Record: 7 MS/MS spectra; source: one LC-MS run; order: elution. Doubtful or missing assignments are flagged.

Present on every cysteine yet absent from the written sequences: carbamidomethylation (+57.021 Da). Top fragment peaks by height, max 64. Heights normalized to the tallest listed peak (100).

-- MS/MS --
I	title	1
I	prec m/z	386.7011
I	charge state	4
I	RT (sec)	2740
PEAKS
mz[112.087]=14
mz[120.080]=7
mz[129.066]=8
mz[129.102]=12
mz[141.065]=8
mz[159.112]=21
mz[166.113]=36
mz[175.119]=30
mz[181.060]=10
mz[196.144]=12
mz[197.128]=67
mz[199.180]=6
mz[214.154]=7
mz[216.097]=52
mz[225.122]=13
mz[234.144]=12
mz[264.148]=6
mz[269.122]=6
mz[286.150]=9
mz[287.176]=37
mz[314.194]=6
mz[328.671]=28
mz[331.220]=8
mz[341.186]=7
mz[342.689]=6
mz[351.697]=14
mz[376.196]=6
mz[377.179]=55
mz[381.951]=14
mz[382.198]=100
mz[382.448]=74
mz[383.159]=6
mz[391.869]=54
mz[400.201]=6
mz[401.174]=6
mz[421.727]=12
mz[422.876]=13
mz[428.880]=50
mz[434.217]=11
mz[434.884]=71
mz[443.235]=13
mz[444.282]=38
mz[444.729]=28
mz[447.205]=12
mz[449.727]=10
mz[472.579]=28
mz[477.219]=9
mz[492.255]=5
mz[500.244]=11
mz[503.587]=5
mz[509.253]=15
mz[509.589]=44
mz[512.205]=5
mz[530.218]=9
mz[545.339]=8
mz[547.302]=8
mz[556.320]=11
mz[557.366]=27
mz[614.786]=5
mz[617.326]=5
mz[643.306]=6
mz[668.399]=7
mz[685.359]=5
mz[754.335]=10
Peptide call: QLEREN[+0.9840]AELERR (firm, 99%)
Mods: deamidation on N6
Fragment annotation:
m/z 382.20: prec-H2O 4+
m/z 382.45: prec-NH3 4+
m/z 434.88: y10 3+
m/z 377.18: b6-H2O 2+
m/z 391.87: y9 3+
m/z 287.18: y4 2+
m/z 166.11: y2 2+
m/z 175.12: y1
m/z 328.67: b5 2+
m/z 444.73: y7 2+
m/z 472.58: y11 3+
m/z 509.25: y8 2+
m/z 351.70: y5 2+
m/z 112.09: R-NH3 immonium
m/z 225.12: b2-NH3
m/z 443.24: y3-NH3
m/z 500.24: y8-H2O 2+
m/z 556.32: y4-NH3
m/z 754.34: b6-NH3
m/z 286.15: internal-ER
m/z 477.22: b8-H2O 2+
m/z 530.22: internal-EREN[+0.9840]
m/z 331.22: y2
m/z 214.15: a2
m/z 643.31: y10-NH3 2+
m/z 314.19: y2-NH3
m/z 401.17: internal-REN[+0.9840]
m/z 264.15: b4 2+
m/z 342.69: y5-H2O 2+
m/z 685.36: y5-NH3

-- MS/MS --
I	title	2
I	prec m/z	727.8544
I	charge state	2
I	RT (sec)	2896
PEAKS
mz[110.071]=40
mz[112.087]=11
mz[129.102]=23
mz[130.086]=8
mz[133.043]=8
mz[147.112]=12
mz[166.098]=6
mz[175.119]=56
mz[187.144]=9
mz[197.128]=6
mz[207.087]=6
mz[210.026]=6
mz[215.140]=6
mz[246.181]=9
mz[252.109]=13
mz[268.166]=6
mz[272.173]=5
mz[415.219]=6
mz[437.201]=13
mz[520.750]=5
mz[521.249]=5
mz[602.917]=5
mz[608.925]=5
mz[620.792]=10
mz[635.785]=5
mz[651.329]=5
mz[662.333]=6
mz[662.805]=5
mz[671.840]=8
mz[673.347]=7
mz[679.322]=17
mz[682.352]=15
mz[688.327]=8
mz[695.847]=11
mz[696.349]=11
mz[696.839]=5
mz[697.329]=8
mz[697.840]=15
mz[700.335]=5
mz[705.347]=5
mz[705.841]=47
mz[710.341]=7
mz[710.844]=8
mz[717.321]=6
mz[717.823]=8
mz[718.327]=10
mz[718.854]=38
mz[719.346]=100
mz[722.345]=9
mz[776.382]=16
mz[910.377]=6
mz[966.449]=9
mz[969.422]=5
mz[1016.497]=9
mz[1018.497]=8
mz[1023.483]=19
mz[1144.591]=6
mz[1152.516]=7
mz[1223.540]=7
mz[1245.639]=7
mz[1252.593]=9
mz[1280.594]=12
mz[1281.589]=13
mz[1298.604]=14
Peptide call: LTAEIENAKCQR plus a sodium ion in place of a proton (+21.982 Da), site not determined (good, 90%)
Fragment annotation:
m/z 719.35: prec-NH3 2+
m/z 175.12: y1
m/z 718.85: prec-H2O 2+
m/z 679.32: b6
m/z 776.38: y6
m/z 1281.59: b11 iso1
m/z 437.20: b4
m/z 1280.59: b11
m/z 112.09: R-NH3 immonium
m/z 620.79: y10 2+
m/z 1252.59: a11
m/z 187.14: a2
m/z 1018.50: y8
m/z 133.04: C(cam) immonium
m/z 1223.54: y10-NH3
m/z 1152.52: b10
m/z 215.14: b2
m/z 268.17: b3-H2O
m/z 197.13: b2-H2O
m/z 662.33: y5
m/z 651.33: a6
m/z 662.81: y11-NH3 2+

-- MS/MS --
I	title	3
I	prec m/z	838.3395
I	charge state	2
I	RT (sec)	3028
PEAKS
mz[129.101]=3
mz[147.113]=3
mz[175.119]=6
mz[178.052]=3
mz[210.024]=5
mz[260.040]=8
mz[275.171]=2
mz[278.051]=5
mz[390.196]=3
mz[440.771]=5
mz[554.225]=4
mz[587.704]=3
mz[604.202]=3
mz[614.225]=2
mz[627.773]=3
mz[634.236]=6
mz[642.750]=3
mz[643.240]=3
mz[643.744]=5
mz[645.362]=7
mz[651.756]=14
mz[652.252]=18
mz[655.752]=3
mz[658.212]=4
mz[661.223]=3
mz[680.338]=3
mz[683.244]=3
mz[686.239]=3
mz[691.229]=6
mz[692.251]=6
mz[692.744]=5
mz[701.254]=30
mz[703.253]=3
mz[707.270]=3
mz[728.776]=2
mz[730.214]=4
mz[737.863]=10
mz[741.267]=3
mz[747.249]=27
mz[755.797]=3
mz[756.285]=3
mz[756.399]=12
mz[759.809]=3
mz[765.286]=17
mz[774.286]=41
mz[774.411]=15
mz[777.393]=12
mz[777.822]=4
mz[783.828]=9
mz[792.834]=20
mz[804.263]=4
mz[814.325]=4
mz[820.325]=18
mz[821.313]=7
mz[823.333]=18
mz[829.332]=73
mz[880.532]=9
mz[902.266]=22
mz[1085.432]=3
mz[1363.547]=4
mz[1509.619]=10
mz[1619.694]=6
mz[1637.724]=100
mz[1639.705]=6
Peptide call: FPESCQDEVRDQK with a calcium ion in place of two protons (+37.947 Da) (unlocalised) (good, 90%)
Fragment annotation:
m/z 829.33: prec-H2O 2+
m/z 701.25: b11 2+
m/z 902.27: b7
m/z 652.25: y10 2+ iso1
m/z 765.29: b12 2+
m/z 774.41: y6
m/z 651.76: y10 2+
m/z 756.40: y6-H2O
m/z 645.36: y5
m/z 692.25: b11-H2O 2+
m/z 643.74: b10 2+
m/z 692.74: b11-NH3 2+
m/z 643.24: y10-NH3 2+
m/z 707.27: y11-H2O 2+
m/z 642.75: y10-H2O 2+
m/z 756.29: b12-H2O 2+
m/z 390.20: y3
m/z 129.10: y1-H2O
m/z 147.11: y1
m/z 755.80: y12-H2O 2+
m/z 275.17: y2

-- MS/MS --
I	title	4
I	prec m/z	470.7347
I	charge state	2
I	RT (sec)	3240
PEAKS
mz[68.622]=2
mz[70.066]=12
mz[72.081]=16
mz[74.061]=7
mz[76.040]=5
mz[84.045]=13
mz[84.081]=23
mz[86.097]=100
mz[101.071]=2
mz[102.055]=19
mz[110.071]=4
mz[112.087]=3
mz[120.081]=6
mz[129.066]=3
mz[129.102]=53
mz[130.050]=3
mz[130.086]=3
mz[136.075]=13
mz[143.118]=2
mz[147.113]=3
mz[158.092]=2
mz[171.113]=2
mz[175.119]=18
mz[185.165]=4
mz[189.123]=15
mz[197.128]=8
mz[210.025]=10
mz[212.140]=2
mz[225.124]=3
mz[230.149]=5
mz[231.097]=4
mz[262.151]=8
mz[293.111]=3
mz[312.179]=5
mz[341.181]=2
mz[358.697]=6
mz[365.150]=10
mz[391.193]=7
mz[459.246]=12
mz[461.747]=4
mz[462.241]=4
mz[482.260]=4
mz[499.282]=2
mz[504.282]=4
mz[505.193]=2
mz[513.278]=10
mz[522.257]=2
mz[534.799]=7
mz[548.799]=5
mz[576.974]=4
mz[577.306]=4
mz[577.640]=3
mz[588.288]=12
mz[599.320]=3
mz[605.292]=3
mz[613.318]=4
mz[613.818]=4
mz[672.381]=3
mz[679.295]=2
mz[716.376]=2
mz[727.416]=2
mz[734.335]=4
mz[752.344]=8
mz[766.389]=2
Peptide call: TKYETELG (tentative, 55%) or something unlisted (tentative, 45%)
Fragment annotation:
m/z 86.10: L/I immonium
m/z 84.08: K-NH3 immonium
m/z 102.06: E immonium
m/z 189.12: y2
m/z 84.05: E-H2O immonium
m/z 136.08: Y immonium
m/z 752.34: b6
m/z 74.06: a1
m/z 230.15: b2
m/z 76.04: y1
m/z 734.34: b6-H2O
m/z 605.29: b5-H2O
m/z 212.14: b2-H2O
m/z 522.26: b4
m/z 171.11: y2-H2O

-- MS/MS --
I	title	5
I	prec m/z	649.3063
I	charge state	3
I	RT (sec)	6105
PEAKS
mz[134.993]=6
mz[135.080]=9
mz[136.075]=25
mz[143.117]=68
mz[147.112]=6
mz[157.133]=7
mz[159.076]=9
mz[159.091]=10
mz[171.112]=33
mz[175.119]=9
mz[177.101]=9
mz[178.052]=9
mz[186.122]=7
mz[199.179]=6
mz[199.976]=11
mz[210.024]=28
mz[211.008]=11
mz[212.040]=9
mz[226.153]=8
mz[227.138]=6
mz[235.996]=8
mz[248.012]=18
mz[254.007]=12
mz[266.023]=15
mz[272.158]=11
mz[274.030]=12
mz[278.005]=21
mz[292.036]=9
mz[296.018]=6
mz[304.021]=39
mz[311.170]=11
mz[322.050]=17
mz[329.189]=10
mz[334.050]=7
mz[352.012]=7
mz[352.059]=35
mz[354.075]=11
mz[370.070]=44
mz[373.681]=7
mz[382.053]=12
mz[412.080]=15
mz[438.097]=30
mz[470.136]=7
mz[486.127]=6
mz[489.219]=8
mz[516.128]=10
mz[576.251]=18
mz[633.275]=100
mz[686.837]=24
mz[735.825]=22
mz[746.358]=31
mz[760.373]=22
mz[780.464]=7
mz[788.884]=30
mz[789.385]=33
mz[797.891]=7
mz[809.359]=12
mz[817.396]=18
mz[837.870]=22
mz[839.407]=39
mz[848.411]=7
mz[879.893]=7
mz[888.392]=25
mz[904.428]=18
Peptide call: GLTGFGSRS[+79.9663]VSALGSCGPR (tentative, 55%) or GLTGFGS[+79.9663]RSVSALGSCGPR (speculative, 35%)
Fragment annotation (top candidate):
m/z 633.28: y6
m/z 143.12: a2
m/z 839.41: y17-H3PO4 2+
m/z 789.39: b17-H3PO4 2+ iso1
m/z 171.11: b2
m/z 746.36: y7
m/z 788.88: b17-H3PO4 2+
m/z 888.39: y17 2+
m/z 686.84: y14-H3PO4 2+
m/z 735.83: y14 2+
m/z 837.87: b17 2+
m/z 760.37: b16-H3PO4 2+
m/z 817.40: y8
m/z 576.25: y5
m/z 904.43: y9
m/z 809.36: b16 2+
m/z 272.16: b3
m/z 311.17: b4-H2O
m/z 329.19: y3
m/z 175.12: y1
m/z 159.08: internal-TG
m/z 489.22: y4
m/z 879.89: y17-NH3 2+
m/z 373.68: y7 2+

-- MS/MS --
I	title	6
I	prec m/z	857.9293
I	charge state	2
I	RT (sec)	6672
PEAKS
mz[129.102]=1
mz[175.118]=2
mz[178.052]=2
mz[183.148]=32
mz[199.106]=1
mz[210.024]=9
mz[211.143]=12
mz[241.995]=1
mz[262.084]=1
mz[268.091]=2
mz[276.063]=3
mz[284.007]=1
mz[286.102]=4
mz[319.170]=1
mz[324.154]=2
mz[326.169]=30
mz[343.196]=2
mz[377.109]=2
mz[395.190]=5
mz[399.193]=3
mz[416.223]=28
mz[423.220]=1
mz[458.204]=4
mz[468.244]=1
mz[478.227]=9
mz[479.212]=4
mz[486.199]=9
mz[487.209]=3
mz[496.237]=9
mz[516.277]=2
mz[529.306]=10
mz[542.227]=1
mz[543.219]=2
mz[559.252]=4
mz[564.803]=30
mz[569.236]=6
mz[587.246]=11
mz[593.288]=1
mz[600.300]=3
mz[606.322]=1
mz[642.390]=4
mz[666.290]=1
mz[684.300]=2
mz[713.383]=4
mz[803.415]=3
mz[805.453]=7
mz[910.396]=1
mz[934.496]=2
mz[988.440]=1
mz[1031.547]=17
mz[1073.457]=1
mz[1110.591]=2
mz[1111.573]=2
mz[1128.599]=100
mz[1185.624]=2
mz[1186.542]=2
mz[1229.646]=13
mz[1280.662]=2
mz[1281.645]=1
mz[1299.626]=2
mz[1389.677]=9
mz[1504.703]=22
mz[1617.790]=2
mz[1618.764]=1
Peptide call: PIDCTPPEYILPGSR (firm, 99%)
Mods: only the fixed ones
Fragment annotation:
m/z 1128.60: y10
m/z 183.15: a2
m/z 564.80: y10 2+
m/z 326.17: b3
m/z 416.22: y4
m/z 1504.70: y13
m/z 1031.55: y9
m/z 1229.65: y11
m/z 211.14: b2
m/z 587.25: b5
m/z 529.31: y5
m/z 486.20: b4
m/z 1389.68: y12
m/z 805.45: y7
m/z 569.24: b5-H2O
m/z 559.25: a5
m/z 458.20: a4
m/z 713.38: internal-PPEYIL
m/z 642.39: y6
m/z 600.30: internal-PPEYI
m/z 399.19: y4-NH3
m/z 276.06: internal-DC
m/z 175.12: y1
m/z 1111.57: y10-NH3
m/z 516.28: y9 2+
m/z 1617.79: y14
m/z 934.50: y8
m/z 377.11: internal-DCT
m/z 1299.63: b11
m/z 684.30: b6
m/z 1186.54: b10
m/z 324.15: internal-PPE
m/z 1110.59: y10-H2O
m/z 1073.46: b9
m/z 319.17: y3
m/z 262.08: internal-CT
m/z 666.29: b6-H2O
m/z 910.40: b8
m/z 606.32: y11-H2O 2+
m/z 199.11: internal-TP

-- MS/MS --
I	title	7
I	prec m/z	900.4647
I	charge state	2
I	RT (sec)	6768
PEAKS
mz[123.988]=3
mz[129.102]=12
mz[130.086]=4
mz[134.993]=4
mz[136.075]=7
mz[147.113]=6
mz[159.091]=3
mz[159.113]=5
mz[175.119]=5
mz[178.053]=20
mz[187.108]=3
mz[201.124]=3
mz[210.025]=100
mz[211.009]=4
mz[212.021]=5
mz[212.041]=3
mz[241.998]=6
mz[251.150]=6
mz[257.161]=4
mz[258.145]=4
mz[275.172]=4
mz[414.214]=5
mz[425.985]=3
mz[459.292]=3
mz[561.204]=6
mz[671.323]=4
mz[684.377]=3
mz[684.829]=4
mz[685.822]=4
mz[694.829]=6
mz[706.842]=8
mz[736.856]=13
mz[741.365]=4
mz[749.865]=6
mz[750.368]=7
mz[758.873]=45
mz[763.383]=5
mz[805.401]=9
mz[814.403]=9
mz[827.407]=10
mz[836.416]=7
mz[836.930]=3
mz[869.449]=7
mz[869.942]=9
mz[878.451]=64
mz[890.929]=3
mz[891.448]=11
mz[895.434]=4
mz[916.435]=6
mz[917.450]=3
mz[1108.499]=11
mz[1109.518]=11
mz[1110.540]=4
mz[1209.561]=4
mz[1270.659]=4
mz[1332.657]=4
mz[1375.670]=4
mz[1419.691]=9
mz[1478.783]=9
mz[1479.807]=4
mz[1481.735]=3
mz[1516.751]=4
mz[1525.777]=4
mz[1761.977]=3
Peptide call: LGLPPLTPEQQEALQK and a calcium ion in place of two protons (+37.947 Da), position not fixed by the fragments (tentative, 40%) or something unlisted (tentative, 60%)
Fragment annotation:
m/z 758.87: y13 2+
m/z 129.10: y1-H2O
m/z 891.45: prec-H2O 2+
m/z 1108.50: y9
m/z 1419.69: y12
m/z 750.37: y13-NH3 2+
m/z 147.11: y1
m/z 749.87: y13-H2O 2+
m/z 257.16: y2-H2O
m/z 275.17: y2
m/z 1516.75: y13
m/z 258.15: y2-NH3
m/z 130.09: y1-NH3
m/z 1209.56: y10
m/z 1525.78: b14
m/z 459.29: y4

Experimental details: The study's record names Homo sapiens and Mus musculus. Proteolysis was carried out with trypsin. Spectra from Q Exactive.